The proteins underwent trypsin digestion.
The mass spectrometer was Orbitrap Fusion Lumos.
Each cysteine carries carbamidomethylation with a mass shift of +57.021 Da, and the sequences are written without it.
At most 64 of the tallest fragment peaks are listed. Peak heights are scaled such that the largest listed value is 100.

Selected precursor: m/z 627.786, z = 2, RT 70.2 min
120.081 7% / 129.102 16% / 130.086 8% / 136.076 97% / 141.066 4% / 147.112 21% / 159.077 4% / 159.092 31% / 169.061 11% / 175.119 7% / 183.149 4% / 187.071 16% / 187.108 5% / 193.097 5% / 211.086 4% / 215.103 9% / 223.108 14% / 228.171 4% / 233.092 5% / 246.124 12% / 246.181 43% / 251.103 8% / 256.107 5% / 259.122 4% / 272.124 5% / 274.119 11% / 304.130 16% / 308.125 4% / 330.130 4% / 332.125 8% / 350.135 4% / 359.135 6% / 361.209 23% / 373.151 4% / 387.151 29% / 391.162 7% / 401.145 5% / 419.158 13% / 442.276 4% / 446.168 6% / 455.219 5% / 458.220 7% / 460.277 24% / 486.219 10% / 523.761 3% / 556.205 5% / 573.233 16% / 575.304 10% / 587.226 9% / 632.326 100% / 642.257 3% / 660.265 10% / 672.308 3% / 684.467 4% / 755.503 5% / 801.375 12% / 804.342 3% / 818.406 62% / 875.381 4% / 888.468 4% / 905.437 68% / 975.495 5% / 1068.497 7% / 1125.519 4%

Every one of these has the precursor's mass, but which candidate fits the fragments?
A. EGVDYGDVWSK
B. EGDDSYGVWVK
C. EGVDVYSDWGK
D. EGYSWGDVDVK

(D)
Compare the matched b and y ions: 4 for A, 5 for B, 4 for C and 12 for D.

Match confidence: 99%
Assigned peaks:
mz,ion
129.102,y1-H2O
130.086,y1-NH3
136.076,imm. Y
147.112,y1
159.077,a2
159.092,imm. W
169.061,b2-H2O
187.071,b2
187.108,int(DV-CO)
215.103,int(DV)
223.108,int(YS-CO)
228.171,y2-H2O
233.092,int(YS-H2O)
246.124,int(SW-CO)
246.181,y2
251.103,int(YS)
256.107,int(SW-H2O)
272.124,int(GDV)
274.119,int(SW)
308.125,int(GYS)
330.130,int(DVD)
332.125,b3-H2O
350.135,b3
359.135,int(WGD)
361.209,y3
387.151,int(GDVD)
419.158,b4-H2O
446.168,int(SWGD)
460.277,y4
575.304,y5
632.326,y6
801.375,y7-NH3
818.406,y7
905.437,y8
1068.497,y9
1125.519,y10